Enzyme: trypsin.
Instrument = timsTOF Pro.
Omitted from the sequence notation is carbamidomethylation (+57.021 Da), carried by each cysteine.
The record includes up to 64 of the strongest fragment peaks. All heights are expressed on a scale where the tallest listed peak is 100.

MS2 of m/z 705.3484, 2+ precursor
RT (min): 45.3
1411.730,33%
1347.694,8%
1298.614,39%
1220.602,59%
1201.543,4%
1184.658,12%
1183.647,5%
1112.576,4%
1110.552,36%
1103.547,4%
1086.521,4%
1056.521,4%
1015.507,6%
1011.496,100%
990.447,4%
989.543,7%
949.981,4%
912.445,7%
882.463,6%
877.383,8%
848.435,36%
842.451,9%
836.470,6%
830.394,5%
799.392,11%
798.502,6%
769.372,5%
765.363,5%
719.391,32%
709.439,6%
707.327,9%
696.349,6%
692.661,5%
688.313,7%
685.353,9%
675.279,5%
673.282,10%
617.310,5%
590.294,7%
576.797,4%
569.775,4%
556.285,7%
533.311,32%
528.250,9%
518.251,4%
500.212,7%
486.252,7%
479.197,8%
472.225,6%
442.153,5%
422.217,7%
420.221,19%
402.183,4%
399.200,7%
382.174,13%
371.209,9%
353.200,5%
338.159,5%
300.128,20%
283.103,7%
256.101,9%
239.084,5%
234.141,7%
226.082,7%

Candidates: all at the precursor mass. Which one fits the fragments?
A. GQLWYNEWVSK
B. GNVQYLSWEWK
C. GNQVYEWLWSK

C; GNQVYEWLWSK.

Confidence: confident, 99%
Fragment assignments: 234.141: y2, 283.103: b3-NH3, 300.128: b3, 382.174: b4-NH3, 399.200: b4, 420.221: y3, 486.252: int WLW, 533.311: y4, 673.282: b6-H2O, 696.349: parent-H2O++, 719.391: y5, 848.435: y6, 877.383: b7, 1011.496: y7, 1110.552: y8, 1220.602: y9-H2O